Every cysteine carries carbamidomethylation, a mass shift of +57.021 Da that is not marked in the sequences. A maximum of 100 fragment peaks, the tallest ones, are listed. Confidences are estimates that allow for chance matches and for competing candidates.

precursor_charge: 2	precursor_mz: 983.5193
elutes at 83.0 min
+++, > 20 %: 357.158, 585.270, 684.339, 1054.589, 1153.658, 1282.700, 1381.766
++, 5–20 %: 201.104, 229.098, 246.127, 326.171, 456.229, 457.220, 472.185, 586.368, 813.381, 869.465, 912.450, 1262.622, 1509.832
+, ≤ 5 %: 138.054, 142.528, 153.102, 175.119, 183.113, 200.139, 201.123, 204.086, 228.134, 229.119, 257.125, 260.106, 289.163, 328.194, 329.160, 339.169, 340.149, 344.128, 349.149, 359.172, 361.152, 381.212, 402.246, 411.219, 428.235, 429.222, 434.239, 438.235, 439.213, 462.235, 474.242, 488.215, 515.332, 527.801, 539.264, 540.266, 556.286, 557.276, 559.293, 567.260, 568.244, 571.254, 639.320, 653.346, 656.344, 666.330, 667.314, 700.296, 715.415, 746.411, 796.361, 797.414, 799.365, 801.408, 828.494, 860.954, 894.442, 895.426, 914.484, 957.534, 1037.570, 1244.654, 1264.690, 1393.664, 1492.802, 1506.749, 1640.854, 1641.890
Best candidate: LDPMQVEVPEIEALLNR (confidence 99%)
PTMs: none
Formula: C86H144N22O28S
Mass error: -0.0 ppm
Intensity explained: 81%
Cleavages seen: 15 of 16
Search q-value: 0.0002
From protein: 1,4-alpha-glucan branching enzyme (PSYICH_LOCUS12677, A0A9P0GJT3)
Protein positions: 8-24
Organism: Psylliodes chrysocephalus
Observed mass: 1965.024 Da
Stretches of unproven order: L1-D2
Matched peaks:
| m/z | ion |
|---|---|
| 175.119 | y1 |
| 200.139 | internal QV-CO |
| 201.123 | a2 |
| 228.134 | internal QV |
| 229.119 | b2 |
| 260.106 | internal MQ |
| 289.163 | y2 |
| 326.171 | b3 |
| 344.128 | internal DPM |
| 357.158 | internal PMQ |
| 402.246 | y3 |
| 456.229 | internal PMQV |
| 472.185 | internal DPMQ |
| 488.215 | internal MQVE |
| 515.332 | y4 |
| 527.801 | y9²⁺ |
| 540.266 | internal PEIEA |
| 557.276 | a5 |
| 567.260 | b5-H2O |
| 568.244 | b5-NH3 |
| 585.270 | b5 |
| 586.368 | y5 |
| 653.346 | internal PEIEAL |
| 656.344 | a6 |
| 666.330 | b6-H2O |
| 667.314 | b6-NH3 |
| 684.339 | b6 |
| 715.415 | y6 |
| 746.411 | y13-H2O²⁺ |
| 796.361 | b7-NH3 |
| 813.381 | b7 |
| 828.494 | y7 |
| 860.954 | y15-NH3²⁺ |
| 869.465 | y15²⁺ |
| 894.442 | b8-H2O |
| 895.426 | b8-NH3 |
| 912.450 | b8 |
| 957.534 | y8 |
| 1037.570 | y9-NH3 |
| 1054.589 | y9 |
| 1153.658 | y10 |
| 1264.690 | y11-H2O |
| 1282.700 | y11 |
| 1381.766 | y12 |
| 1492.802 | y13-NH3 |
| 1509.832 | y13 |
| 1640.854 | y14 |
Further peaks fit a co-eluting peptide: FSNLLMPIFDEAADAVSK, 2+, precursor 984.49. Ions: b3 349.149, b4 462.235, y12 1262.622, y13 1393.664, y14 1506.749

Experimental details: The sample material stems from Psylliodes chrysocephalus. Sample conditions: material: whole body, adult females (pool of 4). Peptides were produced with trypsin as the protease. Instrument used: Q Exactive. Fragmentation used: HCD.